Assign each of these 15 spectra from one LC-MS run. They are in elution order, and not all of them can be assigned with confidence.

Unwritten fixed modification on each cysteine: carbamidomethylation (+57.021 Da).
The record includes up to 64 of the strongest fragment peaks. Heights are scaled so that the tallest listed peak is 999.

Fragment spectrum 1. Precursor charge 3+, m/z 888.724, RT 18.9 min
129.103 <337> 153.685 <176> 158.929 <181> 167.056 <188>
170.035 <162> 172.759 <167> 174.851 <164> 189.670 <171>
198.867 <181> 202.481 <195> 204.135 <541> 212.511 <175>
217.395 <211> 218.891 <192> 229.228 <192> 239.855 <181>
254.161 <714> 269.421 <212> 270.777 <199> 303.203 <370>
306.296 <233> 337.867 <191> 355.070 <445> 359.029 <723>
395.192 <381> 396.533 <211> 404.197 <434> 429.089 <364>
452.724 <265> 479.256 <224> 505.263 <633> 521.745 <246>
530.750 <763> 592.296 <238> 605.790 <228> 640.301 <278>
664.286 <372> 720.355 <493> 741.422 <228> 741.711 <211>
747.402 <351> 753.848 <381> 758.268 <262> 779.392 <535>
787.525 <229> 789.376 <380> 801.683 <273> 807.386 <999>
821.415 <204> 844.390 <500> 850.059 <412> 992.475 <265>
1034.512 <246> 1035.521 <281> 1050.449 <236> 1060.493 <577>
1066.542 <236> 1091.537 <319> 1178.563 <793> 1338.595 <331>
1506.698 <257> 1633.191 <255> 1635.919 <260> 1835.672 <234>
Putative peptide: RPGGHSQSPSS(ph)PACSGGTESTQQVGK
Assignment confidence: 75%
Could also be: RPGGHSQSPS(ph)SPACSGGTESTQQVGK [25%]
Positional isomers that this scan does not fully resolve.
Fragment annotation (first sequence):
- y1-H2O, 129.103
- y2, 204.135
- b2, 254.161
- y3, 303.203
- b8-H2O++, 395.192
- b8++, 404.197
- b9++, 452.724
- b5, 505.263
- b11-H3PO4++, 530.750
- b6, 592.296
- b7, 720.355
- y7, 747.402
- y15++, 753.848
- a8, 779.392
- b8-H2O, 789.376
- b8, 807.386
- y10, 1034.512
- y10 13C, 1035.521
- b11-H3PO4, 1060.493
- y11, 1091.537
- y12, 1178.563
- y13, 1338.595
- y15, 1506.698

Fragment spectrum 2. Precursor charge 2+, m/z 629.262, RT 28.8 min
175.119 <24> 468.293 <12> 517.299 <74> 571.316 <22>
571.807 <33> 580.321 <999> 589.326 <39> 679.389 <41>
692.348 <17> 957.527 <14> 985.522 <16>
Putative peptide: TQSS(ph)PAAPGSM(ox)K
Assignment confidence: 35%
Could also be: TQS(ph)SPAAPGSM(ox)K [15%]; T(ph)QSSPAAPGSM(ox)K [5%]
Positional isomers that this scan does not fully resolve.
Fragment annotation (first sequence): none

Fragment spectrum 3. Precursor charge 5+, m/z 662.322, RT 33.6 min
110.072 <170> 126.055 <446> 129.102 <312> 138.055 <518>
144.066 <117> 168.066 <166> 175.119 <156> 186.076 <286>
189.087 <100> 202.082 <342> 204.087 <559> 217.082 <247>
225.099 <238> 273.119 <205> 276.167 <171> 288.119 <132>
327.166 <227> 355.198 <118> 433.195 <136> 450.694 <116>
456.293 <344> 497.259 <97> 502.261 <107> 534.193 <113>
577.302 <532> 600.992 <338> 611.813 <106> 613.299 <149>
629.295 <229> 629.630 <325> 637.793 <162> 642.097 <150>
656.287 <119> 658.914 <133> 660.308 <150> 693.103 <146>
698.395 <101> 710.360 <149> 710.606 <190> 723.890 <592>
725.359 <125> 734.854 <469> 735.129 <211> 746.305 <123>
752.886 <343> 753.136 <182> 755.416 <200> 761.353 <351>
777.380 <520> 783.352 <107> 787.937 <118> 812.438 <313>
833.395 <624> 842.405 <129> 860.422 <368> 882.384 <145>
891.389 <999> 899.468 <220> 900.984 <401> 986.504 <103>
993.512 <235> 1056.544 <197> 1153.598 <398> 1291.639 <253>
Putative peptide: SNAVS(ph)PTRNEENGAPEKPVEKPHEKPETR
Assignment confidence: 85%
Modified residues: phosphorylation on S5; Order not fixed by the main ion series: S1-N2, V4-A14, P15-E16, P18-K21, P22-K25, P26-E27
Fragment annotation:
- Imm-H, 110.072
- y1, 175.119
- b2, 202.082
- b3, 273.119
- y2, 276.167
- y8++, 497.259
- y4, 502.261
- y15+++, 600.992
- prec-NH3^5, 658.914
- y12++, 723.890
- y13++, 787.937
- y15++, 900.984
- y8, 993.512

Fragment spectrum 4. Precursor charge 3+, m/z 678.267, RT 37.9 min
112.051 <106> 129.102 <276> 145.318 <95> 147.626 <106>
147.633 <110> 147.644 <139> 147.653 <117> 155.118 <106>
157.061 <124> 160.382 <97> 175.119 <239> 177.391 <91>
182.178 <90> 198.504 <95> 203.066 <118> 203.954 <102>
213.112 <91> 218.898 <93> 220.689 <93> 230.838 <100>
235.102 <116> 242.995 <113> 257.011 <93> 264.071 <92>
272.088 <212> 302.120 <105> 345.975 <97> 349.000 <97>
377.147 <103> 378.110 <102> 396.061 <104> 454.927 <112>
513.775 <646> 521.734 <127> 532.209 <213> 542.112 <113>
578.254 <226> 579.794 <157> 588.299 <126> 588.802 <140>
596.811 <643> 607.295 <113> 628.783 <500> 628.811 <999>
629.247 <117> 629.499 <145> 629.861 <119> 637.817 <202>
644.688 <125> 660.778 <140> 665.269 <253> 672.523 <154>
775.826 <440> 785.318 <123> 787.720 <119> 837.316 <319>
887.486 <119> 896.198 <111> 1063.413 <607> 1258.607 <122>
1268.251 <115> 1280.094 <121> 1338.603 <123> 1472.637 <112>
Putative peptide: SDS(ph)ITEKEPEGDCSQDR
Assignment confidence: 90%
Could also be: S(ph)DSITEKEPEGDCSQDR [10%]
Positional isomers that this scan does not fully resolve.
Modified residues: phosphorylation on S3; Order not fixed by the main ion series: S1-D2, S3-I4, T5-E6, K7-E8, P9-E10, G11-D12, C13-D16
Fragment annotation (first sequence):
- y1, 175.119
- b2, 203.066
- b3-H3PO4, 272.088
- y9++, 532.209
- y11++, 660.778
- y5, 665.269
- y13++, 775.826
- y7, 837.316
- y9, 1063.413

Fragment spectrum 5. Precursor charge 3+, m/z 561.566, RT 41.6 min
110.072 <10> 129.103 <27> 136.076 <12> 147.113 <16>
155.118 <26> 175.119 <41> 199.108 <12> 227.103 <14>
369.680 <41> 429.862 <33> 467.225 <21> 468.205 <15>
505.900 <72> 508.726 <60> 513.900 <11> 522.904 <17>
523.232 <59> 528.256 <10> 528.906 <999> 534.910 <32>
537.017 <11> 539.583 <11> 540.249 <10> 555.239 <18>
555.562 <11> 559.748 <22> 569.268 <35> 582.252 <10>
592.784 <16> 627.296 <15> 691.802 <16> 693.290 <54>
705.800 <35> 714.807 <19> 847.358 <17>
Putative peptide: S(ph)IDRDYDRDYER
Assignment confidence: 90%
Modified residues: phosphorylation on S1; Order not fixed by the main ion series: R4-D5, Y6-D7, Y10-E11
Fragment annotation:
- Imm-Y, 136.076
- y1, 175.119
- y5++, 369.680
- y9+++, 429.862
- y3, 467.225
- y10+++, 468.205
- y11+++, 505.900
- y7++, 508.726
- prec-H3PO4+++, 528.906
- prec-H2O+++, 555.562
- b9-H3PO4++, 559.748
- b5-H3PO4, 569.268
- y4, 582.252
- y10-NH3++, 693.290
- b11-H3PO4++, 705.800
- b7-H3PO4, 847.358

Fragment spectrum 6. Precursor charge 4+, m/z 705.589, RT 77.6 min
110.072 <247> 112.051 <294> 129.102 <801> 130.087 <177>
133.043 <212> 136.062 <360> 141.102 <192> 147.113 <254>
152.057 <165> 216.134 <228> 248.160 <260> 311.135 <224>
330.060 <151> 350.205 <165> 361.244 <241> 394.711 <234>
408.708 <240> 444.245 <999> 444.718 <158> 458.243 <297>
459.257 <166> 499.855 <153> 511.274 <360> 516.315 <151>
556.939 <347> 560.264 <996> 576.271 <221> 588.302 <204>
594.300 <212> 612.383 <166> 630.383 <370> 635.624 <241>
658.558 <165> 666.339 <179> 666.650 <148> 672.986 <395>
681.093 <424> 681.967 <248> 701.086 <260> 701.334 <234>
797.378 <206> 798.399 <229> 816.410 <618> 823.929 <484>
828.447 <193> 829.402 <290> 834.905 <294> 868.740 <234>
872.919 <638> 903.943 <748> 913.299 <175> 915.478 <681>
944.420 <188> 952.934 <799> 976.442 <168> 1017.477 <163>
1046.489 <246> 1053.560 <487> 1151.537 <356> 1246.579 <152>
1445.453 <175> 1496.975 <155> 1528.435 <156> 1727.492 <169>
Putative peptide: SKDKEDLVCSAALHNPQES(ph)PATLTK
Assignment confidence: 99%
Modified residues: phosphorylation on S19; Order not fixed by the main ion series: S1-K2, D3-K4, D6-L7, A11-N15, P16-E18, P20-T22
Fragment annotation:
- Imm-H, 110.072
- y1-H2O, 129.102
- y1-NH3, 130.087
- Imm-C(cam), 133.043
- y1, 147.113
- b2, 216.134
- y2, 248.160
- y7-H3PO4++, 350.205
- y3, 361.244
- b7++, 408.708
- b8++, 458.243
- b4, 459.257
- b15+++, 556.939
- y10++, 576.271
- b5, 588.302
- y6, 630.383
- y17+++, 635.624
- prec-H3PO4++++, 681.093
- prec-H2O++++, 701.086
- prec-NH3++++, 701.334
- y7, 797.378
- b7-H2O, 798.399
- b7, 816.410
- y16-H3PO4++, 823.929
- y8-H3PO4, 828.447
- y15++, 829.402
- b15++, 834.905
- y23+++, 868.740
- y16++, 872.919
- y17-H3PO4++, 903.943
- b8, 915.478
- y17-NH3++, 944.420
- y17++, 952.934
- b19-H3PO4++, 1046.489
- y10-H3PO4, 1053.560
- y10, 1151.537

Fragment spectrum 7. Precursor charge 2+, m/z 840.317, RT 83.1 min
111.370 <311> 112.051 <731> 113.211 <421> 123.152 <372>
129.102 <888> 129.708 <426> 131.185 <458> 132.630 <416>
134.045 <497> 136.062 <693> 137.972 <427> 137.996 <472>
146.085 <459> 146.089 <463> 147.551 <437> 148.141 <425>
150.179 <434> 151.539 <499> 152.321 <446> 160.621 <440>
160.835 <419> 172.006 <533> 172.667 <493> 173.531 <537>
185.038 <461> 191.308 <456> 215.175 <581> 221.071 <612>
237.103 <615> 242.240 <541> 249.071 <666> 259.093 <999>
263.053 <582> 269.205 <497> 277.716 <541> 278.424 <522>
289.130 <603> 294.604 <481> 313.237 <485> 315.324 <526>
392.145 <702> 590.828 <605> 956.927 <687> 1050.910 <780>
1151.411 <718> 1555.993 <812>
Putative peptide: KYVIS(ph)DEEEEEDD
Assignment confidence: 50%
Could also be: KY(ph)VISDEEEEEDD [10%]
Positional isomers that this scan does not fully resolve.
Fragment annotation (first sequence):
- y1, 134.045
- y2, 249.071

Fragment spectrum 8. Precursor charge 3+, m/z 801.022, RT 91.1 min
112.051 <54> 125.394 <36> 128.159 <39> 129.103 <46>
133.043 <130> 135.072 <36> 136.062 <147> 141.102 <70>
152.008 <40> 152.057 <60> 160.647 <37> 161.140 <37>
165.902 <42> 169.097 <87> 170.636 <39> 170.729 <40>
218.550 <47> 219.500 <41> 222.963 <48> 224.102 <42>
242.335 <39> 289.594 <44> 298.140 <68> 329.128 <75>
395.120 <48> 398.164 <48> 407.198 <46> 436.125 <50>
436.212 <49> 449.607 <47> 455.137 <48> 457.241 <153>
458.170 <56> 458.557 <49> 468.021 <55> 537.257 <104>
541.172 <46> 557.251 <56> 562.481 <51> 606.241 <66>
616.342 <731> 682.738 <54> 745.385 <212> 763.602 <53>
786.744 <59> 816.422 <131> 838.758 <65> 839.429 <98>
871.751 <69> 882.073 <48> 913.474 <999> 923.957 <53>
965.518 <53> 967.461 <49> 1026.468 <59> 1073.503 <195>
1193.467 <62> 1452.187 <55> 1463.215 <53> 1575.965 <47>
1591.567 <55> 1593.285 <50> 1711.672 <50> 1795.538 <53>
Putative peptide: ESGPGS(ph)PAHIESVCPAEPVSASR
Assignment confidence: 35%
Could also be: ESGPGSPAHIES(ph)VCPAEPVSASR [20%]; ES(ph)GPGSPAHIESVCPAEPVSASR [10%]
Positional isomers that this scan does not fully resolve.
Fragment annotation (first sequence):
- Imm-C(cam), 133.043
- int(PA-CO), 141.102
- int(PA), 169.097
- int(PAE), 298.140
- int(CPA), 329.128
- y9++, 457.241
- int(CPAE), 458.170
- y10++, 537.257
- b12-H2O++, 606.241
- y6, 616.342
- y7, 745.385
- y8, 816.422
- y9, 913.474
- y10, 1073.503

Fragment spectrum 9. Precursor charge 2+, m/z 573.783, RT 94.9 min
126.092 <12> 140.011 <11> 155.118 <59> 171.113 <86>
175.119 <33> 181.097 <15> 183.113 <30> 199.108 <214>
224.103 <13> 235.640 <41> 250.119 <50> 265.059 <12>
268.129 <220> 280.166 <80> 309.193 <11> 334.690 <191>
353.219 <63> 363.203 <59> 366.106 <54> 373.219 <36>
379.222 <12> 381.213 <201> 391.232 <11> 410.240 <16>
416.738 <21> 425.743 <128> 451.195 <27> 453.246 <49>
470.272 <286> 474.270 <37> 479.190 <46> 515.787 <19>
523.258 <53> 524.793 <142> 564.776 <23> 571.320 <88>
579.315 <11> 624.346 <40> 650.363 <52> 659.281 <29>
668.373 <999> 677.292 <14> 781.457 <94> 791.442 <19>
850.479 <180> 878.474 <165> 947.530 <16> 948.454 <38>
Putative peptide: TPS(ph)LPTPPTR
Assignment confidence: 99%
Modified residues: phosphorylation on S3; Order not fixed by the main ion series: P8-T9
Fragment annotation:
- a2, 171.113
- y1, 175.119
- b2-H2O, 181.097
- b2, 199.108
- int(PS(ph)), 265.059
- b3-H3PO4, 268.129
- y6++, 334.690
- b3, 366.106
- y3, 373.219
- b4-H3PO4, 381.213
- y7++, 391.232
- y8-H3PO4++, 425.743
- a4, 451.195
- y4-NH3, 453.246
- y4, 470.272
- y9-H3PO4++, 474.270
- b4, 479.190
- y9++, 523.258
- prec-H3PO4++, 524.793
- prec-H2O++, 564.776
- y5, 571.320
- b6-H3PO4, 579.315
- y6-H2O, 650.363
- b6-H2O, 659.281
- y6, 668.373
- b6, 677.292
- y7, 781.457
- y8-H3PO4, 850.479
- y9-H3PO4, 947.530
- y8, 948.454

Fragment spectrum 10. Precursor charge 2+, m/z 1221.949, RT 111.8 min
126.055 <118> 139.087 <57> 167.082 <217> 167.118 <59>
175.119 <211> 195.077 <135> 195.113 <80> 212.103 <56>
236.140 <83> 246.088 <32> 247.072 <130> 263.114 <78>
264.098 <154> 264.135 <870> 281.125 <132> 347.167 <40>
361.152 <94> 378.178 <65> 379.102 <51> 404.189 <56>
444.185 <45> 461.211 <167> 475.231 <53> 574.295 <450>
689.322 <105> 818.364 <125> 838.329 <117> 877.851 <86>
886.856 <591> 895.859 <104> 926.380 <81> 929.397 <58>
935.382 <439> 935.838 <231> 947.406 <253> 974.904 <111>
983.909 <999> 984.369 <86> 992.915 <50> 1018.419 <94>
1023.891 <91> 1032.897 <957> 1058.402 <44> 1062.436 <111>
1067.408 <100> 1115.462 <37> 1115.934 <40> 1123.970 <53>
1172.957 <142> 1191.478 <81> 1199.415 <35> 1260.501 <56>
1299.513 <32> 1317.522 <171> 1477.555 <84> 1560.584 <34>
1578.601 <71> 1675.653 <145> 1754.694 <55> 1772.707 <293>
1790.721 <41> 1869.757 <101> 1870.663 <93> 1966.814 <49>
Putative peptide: NPS(ph)PPPPTCGS(ph)EDEEDLGGGDR
Assignment confidence: 99%
Modified residues: phosphorylation on S3 and phosphorylation on S11; Order not fixed by the main ion series: N1-P2, P6-S11, G20-D21
Fragment annotation:
- int(PP-CO), 167.118
- y1, 175.119
- b2-NH3, 195.077
- int(PP), 195.113
- b2, 212.103
- b3-H3PO4, 281.125
- y3, 347.167
- b4-H3PO4, 378.178
- b3, 379.102
- y4, 404.189
- y5-NH3, 444.185
- y5, 461.211
- b5-H3PO4, 475.231
- y6, 574.295
- y7, 689.322
- y8, 818.364
- y16-H3PO4++, 838.329
- y17-H3PO4++, 886.856
- y9-H2O, 929.397
- y18-H3PO4++, 935.382
- y17++, 935.838
- y9, 947.406
- y19-H3PO4++, 983.909
- y18++, 984.369
- y19-H2O++, 1023.891
- y19++, 1032.897
- y10, 1062.436
- b10-H2O, 1067.408
- y21-H3PO4++, 1115.934
- prec-H3PO4++, 1172.957
- y11, 1191.478
- y12-H3PO4, 1260.501
- y13-H3PO4, 1317.522
- y14-H3PO4, 1477.555
- y15-H3PO4, 1578.601
- y16-H3PO4, 1675.653
- y17-H3PO4, 1772.707
- y18-H3PO4, 1869.757
- y19-H3PO4, 1966.814

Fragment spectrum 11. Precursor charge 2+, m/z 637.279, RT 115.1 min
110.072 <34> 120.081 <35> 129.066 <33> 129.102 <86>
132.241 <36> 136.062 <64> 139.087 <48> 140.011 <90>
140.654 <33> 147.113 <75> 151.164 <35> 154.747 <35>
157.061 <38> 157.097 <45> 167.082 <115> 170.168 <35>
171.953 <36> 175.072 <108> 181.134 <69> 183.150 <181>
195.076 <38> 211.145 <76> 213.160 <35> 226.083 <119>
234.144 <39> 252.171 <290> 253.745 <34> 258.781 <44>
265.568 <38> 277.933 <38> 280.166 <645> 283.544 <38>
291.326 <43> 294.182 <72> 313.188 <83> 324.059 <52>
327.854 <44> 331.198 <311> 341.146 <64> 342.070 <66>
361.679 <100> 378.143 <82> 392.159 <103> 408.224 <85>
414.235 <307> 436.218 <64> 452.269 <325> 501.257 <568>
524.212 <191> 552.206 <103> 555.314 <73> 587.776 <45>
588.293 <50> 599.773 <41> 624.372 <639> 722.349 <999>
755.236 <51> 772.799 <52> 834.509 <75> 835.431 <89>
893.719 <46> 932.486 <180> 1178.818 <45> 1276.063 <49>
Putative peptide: SSS(ph)PIPLT(ph)PSK
Assignment confidence: 98%
Modified residues: phosphorylation on S3 and phosphorylation on T8; Order not fixed by the main ion series: P6-T8
Fragment annotation:
- y1-H2O, 129.102
- y1, 147.113
- b2-H2O, 157.061
- b2, 175.072
- int(PI-CO), 183.150
- int(PI), 211.145
- y2, 234.144
- y3-H2O, 313.188
- b3-H2O, 324.059
- y3, 331.198
- b4-H3PO4, 341.146
- b3, 342.070
- y6++, 361.679
- int(S(ph)PI), 378.143
- int(PLT(ph)), 392.159
- y4-H3PO4, 414.235
- y9-H3PO4++, 501.257
- a5, 524.212
- b5, 552.206
- prec-H3PO4++, 588.293
- y6-H3PO4, 624.372
- y6, 722.349
- y8-H3PO4, 834.509
- y7, 835.431
- y8, 932.486

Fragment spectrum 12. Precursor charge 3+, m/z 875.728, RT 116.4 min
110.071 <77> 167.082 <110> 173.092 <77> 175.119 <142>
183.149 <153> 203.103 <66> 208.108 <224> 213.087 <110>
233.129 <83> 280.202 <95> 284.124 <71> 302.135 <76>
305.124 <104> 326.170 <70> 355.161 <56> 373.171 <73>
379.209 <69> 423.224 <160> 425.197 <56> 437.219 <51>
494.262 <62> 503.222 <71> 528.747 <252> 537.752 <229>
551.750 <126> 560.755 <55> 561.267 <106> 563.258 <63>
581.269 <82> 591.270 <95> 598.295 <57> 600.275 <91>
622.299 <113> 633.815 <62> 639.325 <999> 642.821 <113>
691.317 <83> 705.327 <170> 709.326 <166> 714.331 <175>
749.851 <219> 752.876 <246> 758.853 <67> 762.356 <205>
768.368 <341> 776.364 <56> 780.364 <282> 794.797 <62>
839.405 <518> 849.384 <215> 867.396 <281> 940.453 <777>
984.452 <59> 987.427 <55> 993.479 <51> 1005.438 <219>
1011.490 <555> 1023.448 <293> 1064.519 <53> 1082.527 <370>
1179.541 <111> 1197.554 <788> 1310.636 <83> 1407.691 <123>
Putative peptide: ETAAAHQASSS(ph)PPIDAATAEPYGFR
Assignment confidence: 70%
Could also be: ETAAAHQASS(ph)SPPIDAATAEPYGFR [25%]
Positional isomers that this scan does not fully resolve.
Fragment annotation (first sequence):
- Imm-H, 110.071
- int(TA), 173.092
- y1, 175.119
- a2, 203.103
- b2-H2O, 213.087
- b3-H2O, 284.124
- b3, 302.135
- int(PID), 326.170
- b4, 373.171
- y3, 379.209
- int(PPID), 423.224
- b9-H2O++, 425.197
- int(PPIDA), 494.262
- b12-H3PO4++, 560.755
- b6-H2O, 563.258
- b6, 581.269
- y5-NH3, 622.299
- y5, 639.325
- b7-H2O, 691.317
- b7, 709.326
- y14++, 752.876
- b16-H3PO4++, 758.853
- b8-H2O, 762.356
- y6, 768.368
- b8, 780.364
- y7, 839.405
- b9-H2O, 849.384
- b9, 867.396
- y8, 940.453
- y9-H2O, 993.479
- y9, 1011.490
- b11-H3PO4, 1023.448
- y10-H2O, 1064.519
- y10, 1082.527
- y11-H2O, 1179.541
- y11, 1197.554
- y12, 1310.636
- y13, 1407.691

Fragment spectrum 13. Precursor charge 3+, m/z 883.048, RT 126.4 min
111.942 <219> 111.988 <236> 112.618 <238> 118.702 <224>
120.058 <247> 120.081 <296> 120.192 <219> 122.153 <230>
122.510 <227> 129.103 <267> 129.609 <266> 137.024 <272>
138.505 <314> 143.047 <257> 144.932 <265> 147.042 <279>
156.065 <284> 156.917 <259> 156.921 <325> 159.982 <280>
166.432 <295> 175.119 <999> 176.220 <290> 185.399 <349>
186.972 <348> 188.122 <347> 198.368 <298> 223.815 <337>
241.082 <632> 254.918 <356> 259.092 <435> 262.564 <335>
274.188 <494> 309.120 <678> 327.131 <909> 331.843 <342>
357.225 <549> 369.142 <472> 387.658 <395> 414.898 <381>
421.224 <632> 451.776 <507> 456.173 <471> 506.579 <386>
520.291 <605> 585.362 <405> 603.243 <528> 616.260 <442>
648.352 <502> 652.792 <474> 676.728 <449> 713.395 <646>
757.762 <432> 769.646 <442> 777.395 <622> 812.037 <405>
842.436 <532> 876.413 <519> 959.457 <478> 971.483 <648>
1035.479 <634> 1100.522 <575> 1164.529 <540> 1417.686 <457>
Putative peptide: ESQEFLRS(ph)PEAEEEEEQVM(ox)VR
Assignment confidence: 75%
Could also be: ES(ph)QEFLRSPEAEEEEEQVM(ox)VR [15%]
Positional isomers that this scan does not fully resolve.
Fragment annotation (first sequence):
- Imm-F, 120.081
- y1, 175.119
- y2, 274.188
- b3-H2O, 327.131
- y3-CH4SO, 357.225
- y3, 421.224
- b4-H2O, 456.173
- y4, 520.291
- b5-H2O, 603.243
- y5, 648.352
- y6-CH4SO, 713.395
- y6, 777.395
- y7-CH4SO, 842.436
- b8-H3PO4, 959.457
- y8-CH4SO, 971.483
- y8, 1035.479
- y9-CH4SO, 1100.522
- y9, 1164.529

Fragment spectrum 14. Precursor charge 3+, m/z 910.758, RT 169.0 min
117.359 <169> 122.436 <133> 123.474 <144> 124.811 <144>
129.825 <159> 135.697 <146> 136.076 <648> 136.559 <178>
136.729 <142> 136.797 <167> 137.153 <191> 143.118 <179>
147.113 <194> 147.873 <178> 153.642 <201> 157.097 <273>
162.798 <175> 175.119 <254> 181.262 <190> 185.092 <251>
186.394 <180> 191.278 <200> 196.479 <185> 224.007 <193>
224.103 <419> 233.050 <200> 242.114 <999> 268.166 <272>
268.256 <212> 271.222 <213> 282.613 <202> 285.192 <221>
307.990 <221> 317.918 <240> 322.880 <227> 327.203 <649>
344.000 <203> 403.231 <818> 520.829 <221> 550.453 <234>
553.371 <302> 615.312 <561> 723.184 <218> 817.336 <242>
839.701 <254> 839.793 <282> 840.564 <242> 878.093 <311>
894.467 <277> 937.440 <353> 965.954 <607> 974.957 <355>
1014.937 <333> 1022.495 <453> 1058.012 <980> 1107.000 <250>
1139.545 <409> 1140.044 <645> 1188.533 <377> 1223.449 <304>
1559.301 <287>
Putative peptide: SPGLYAIGYEECIERPLS(ph)PDVER
Assignment confidence: 99%
Modified residues: phosphorylation on S18; Order not fixed by the main ion series: S1-P2, Y5-I7, G8-S18, V21-E22
Fragment annotation:
- Imm-Y, 136.076
- a2, 157.097
- y1, 175.119
- b2, 185.092
- b3-H2O, 224.103
- b3, 242.114
- int(PGL), 268.166
- y3, 403.231
- y5, 615.312
- prec-H3PO4+++, 878.093
- y8-H3PO4, 894.467
- y15-H3PO4++, 937.440
- y16++, 1014.937
- y17-H3PO4++, 1022.495
- b19-H3PO4++, 1058.012
- b19++, 1107.000
- y19-H3PO4++, 1139.545
- y19-H3PO4++ 13C, 1140.044
- y19++, 1188.533

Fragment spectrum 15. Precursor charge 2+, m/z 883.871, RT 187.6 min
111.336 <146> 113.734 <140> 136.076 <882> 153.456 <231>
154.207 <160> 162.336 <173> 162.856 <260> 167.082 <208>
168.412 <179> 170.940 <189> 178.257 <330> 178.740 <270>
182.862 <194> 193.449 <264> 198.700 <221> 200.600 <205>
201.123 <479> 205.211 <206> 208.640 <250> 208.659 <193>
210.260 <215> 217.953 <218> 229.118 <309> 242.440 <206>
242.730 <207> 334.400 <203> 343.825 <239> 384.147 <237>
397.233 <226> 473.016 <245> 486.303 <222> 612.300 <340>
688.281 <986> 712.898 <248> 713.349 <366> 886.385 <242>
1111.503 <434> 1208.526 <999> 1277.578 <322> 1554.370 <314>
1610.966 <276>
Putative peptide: DLYPS(ph)PDWTSSSFGK
Assignment confidence: 90%
Modified residues: phosphorylation on S5; Order not fixed by the main ion series: D1-L2, P4-S5, P6-W8, S10-K15
Fragment annotation:
- Imm-Y, 136.076
- a2, 201.123
- b2, 229.118
- y6, 612.300
- y12++, 688.281
- y7, 713.349
- y10, 1111.503
- y12-H3PO4, 1277.578

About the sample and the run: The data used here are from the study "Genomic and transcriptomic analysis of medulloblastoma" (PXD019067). The sample derives from Mus musculus. The sample was digested using trypsin. MS instrument: LTQ Orbitrap Elite.